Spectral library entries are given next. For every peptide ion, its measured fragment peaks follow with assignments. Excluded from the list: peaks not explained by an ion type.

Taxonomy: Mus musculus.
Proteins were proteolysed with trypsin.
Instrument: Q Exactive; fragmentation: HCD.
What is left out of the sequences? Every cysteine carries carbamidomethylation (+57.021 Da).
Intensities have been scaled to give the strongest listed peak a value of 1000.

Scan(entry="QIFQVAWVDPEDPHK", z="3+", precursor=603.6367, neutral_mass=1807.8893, data=[(129.102,437,"y1-18"),(130.085,187,"y1-17"),(147.112,343,"y1"),(159.091,959,"immonium W"),(214.154,207,"a2"),(242.148,166,"b2"),(284.168,154,"y2"),(342.129,200,"internal DPE"),(361.675,235,"y6^2"),(381.222,710,"y3"),(389.218,160,"b3"),(499.266,80,"b4-18"),(500.250,140,"b4-17"),(599.322,188,"b5-17"),(669.371,214,"b6-18"),(722.344,1000,"y6"),(837.371,250,"y7"),(936.436,232,"y8")])
Certainty: confident

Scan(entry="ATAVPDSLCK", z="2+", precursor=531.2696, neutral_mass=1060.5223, data=[(74.060,157,"immonium T"),(84.081,242,"immonium K-17"),(86.096,1000,"immonium L/I"),(88.039,67,"immonium D"),(129.101,285,"y1-18"),(130.086,88,"y1-17"),(133.042,75,"immonium C(cam)"),(143.117,173,"internal AV-28"),(145.096,327,"a2"),(147.112,130,"y1"),(155.080,313,"b2-18"),(171.112,82,"internal AV"),(173.091,435,"b2"),(173.127,120,"internal SL-28"),(183.112,69,"internal SL-18"),(201.122,535,"internal SL"),(226.117,667,"b3-18"),(244.127,184,"b3"),(300.117,93,"internal PDS"),(307.141,244,"y2"),(360.171,87,"y6^2"),(413.200,52,"internal PDSL"),(507.255,143,"y4"),(719.334,681,"y6"),(818.398,63,"y7"),(889.433,63,"y8")])
Certainty: confident

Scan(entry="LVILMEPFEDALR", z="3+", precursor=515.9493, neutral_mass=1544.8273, data=[(120.081,892,"immonium F"),(158.091,133,"y1-17"),(175.118,783,"y1"),(185.164,785,"a2"),(199.179,278,"internal IL-28"),(213.159,628,"b2"),(217.134,452,"internal LM-28"),(227.174,359,"internal IL"),(245.129,292,"internal LM"),(261.090,174,"internal ME"),(271.175,143,"y2-17"),(288.203,199,"y2"),(326.243,505,"b3"),(358.216,138,"internal ILM"),(359.238,643,"y3"),(374.173,184,"internal LME"),(424.220,235,"y7^2"),(439.326,203,"b4"),(474.265,561,"y4"),(487.260,66,"internal ILME"),(489.198,56,"internal PFED"),(585.300,158,"y5-18"),(603.307,1000,"y5"),(750.376,593,"y6"),(847.428,910,"y7"),(958.466,63,"y8-18"),(976.475,61,"y8"),(1107.509,165,"y9")])
Certainty: confident